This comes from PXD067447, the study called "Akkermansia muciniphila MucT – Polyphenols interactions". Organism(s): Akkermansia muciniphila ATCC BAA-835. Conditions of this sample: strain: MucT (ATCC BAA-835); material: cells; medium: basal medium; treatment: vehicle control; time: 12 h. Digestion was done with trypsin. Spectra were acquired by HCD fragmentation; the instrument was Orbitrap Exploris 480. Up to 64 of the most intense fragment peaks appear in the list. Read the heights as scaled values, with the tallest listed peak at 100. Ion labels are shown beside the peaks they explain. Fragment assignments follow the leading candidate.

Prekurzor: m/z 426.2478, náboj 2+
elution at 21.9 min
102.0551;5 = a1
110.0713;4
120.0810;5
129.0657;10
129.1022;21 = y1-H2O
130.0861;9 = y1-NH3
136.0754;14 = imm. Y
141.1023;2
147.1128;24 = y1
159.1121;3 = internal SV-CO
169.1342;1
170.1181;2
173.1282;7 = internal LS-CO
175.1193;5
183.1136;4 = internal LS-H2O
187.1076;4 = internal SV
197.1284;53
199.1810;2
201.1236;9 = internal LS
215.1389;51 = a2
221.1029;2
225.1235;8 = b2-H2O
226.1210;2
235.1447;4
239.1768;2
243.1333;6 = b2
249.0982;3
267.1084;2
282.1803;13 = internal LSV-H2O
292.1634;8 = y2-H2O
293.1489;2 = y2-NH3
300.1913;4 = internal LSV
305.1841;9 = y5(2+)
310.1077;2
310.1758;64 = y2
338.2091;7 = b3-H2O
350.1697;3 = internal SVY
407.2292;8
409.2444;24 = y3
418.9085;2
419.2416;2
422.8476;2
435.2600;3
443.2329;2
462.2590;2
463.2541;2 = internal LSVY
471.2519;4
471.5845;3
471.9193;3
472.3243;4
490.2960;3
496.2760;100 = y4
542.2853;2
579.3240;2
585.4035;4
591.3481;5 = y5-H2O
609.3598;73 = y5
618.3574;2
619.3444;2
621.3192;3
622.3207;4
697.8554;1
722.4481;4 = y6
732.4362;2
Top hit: EILSVYK
Confidence: 0.99
Alternative assignments: none close
Mods: none
Chemical formula: C40H66N8O12
Calculated mass: 850.4800 Da
Mass error: +1.2 ppm
Share of listed intensity explained: 75%
Bond coverage: 6 of 6
From protein: Uncharacterized protein (Amuc_0513, B2UNY1)
Species: Akkermansia muciniphila
Precursor neutral mass: 850.481 Da
Residues whose order the peaks leave open: none